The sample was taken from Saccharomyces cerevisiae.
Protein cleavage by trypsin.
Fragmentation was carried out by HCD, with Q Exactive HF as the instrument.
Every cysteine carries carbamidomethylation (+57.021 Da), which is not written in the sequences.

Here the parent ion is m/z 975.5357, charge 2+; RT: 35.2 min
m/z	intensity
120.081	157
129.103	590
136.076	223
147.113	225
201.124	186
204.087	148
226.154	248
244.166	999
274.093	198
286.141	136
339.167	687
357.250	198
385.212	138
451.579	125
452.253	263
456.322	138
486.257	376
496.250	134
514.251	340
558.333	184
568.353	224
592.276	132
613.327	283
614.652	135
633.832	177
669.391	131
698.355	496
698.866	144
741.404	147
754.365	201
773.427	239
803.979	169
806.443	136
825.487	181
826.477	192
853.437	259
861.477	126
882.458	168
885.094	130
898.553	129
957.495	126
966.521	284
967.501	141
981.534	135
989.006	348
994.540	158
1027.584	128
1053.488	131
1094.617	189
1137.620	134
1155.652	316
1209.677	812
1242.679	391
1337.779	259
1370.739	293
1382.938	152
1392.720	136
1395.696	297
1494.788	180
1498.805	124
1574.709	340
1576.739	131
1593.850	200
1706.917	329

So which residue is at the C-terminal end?
Residue: lysine (K).

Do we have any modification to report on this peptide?
None.

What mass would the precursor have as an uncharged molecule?
Neutral mass = 2 × (m/z − 1.00728) = 1949.057 Da.

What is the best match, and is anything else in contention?
VEDGLVKPEAVEEVVLPK, 90%

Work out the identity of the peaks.
ion	m/z
y1	147.113
y2	244.166
y3	357.250
y4	456.322
y11	1209.677
y12	1337.779
y12^2+	669.391
y15^2+	803.979
y16^2+	861.477
b5	514.251
b6	613.327
b7	741.404
b9	967.501
b11	1137.620
b12^2+	633.832
b13	1395.696
b13^2+	698.355
b14	1494.788
b15	1593.850
b16	1706.917
y1-18	129.103
y2-18	226.154
y10-18	1094.617
a2	201.124
a5	486.257
precursor-18^2+	966.521
DGL internal	286.141
DGLV internal	385.212

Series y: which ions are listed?
y1, y2, y3, y4, y11, y12, y15 and y16.

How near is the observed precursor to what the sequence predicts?
The theoretical value, m/z 975.5433, yields a relative error of -7.8 ppm.

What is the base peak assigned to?
What appears at m/z 244.166 is y2, namely the last 2 residues (PK), charge 1+.